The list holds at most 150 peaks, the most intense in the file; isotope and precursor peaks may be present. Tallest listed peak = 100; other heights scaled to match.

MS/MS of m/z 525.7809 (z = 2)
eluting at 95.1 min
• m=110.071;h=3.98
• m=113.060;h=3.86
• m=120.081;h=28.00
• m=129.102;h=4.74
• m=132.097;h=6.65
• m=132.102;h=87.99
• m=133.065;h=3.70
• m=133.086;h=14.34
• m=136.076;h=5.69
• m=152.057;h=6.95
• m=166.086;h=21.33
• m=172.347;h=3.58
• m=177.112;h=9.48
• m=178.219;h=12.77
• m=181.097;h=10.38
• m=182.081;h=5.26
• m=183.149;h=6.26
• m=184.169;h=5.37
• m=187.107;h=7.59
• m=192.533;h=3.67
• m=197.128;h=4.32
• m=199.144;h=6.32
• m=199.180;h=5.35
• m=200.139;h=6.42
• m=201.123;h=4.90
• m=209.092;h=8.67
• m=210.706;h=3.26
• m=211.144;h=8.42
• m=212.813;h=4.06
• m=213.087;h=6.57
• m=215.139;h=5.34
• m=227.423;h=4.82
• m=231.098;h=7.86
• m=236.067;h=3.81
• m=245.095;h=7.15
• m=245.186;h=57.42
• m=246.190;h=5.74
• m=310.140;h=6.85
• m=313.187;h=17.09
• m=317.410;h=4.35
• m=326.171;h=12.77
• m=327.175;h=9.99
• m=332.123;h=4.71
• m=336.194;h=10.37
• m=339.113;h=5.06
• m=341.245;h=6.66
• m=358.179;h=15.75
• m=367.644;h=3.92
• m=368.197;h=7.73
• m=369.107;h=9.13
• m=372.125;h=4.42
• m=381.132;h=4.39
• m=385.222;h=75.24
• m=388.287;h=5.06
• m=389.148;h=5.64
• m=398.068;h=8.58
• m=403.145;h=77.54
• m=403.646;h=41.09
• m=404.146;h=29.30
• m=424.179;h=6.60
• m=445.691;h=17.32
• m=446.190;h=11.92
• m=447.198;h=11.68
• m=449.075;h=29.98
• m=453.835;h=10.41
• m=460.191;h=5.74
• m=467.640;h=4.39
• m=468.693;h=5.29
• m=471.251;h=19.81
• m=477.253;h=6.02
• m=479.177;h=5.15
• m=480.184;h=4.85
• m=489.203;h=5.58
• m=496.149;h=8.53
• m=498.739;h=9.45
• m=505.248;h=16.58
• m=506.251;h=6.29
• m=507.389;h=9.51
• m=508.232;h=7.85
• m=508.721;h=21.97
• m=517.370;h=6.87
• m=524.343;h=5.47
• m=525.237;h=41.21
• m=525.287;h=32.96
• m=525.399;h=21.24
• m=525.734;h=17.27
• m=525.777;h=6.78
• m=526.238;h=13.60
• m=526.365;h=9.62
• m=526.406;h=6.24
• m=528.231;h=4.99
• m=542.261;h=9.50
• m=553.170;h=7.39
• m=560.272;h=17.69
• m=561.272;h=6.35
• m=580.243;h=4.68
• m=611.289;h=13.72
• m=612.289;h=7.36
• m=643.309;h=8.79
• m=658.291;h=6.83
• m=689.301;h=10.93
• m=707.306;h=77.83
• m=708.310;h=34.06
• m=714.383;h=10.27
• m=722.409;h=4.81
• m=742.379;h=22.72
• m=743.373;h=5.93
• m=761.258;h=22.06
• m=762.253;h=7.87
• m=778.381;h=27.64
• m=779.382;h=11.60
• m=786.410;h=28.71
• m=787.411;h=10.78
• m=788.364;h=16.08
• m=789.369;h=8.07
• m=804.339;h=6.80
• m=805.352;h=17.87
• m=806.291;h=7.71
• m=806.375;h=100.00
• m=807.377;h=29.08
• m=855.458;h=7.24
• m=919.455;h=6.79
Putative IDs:
- M[+15.9949]PLFSDVLL - 0.99
Modifications: oxidation on M1
Elemental formula: C49H79N9O14S
Theoretical neutral mass: 1049.5467 Da
Precursor mass error: +0.5 ppm
Bonds covered: 6 of 8
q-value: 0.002
Source protein: PX domain-containing protein kinase-like protein (PXK, Q7Z7A4)
Position in protein: 393-401
Identified fragments: 806.375 (b7) | 132.102 (y1) | 707.306 (b6) | 245.186 (y2) | 708.310 (b6 iso1) | 807.377 (b7 iso1) | 120.081 (F immonium) | 778.381 (a7) | 742.379 (b7-CH4SO) | 560.272 (internal-PLFSD) | 505.248 (b4) | 788.364 (b7-H2O) | 358.179 (b3) | 779.382 (a7 iso1) | 689.301 (b6-H2O) | 181.097 (b2-CH4SO) | 643.309 (b6-CH4SO) | 789.369 (b7-H2O iso1) | 855.458 (b8-CH4SO) | 245.095 (b2) | 919.455 (b8) | 525.777 (prec++) | 561.272 (internal-PLFSD iso1) | 506.251 (b4 iso1) | 477.253 (a4) | 246.190 (y2 iso1)

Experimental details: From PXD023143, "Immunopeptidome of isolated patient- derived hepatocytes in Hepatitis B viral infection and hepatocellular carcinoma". The sample analysed here came from Homo sapiens. Sample conditions: extract: HLA-I bound peptides (immunoprecipitation). Peptides analyzed as is, no protease digest. Acquisition: HCD on Orbitrap Fusion Lumos.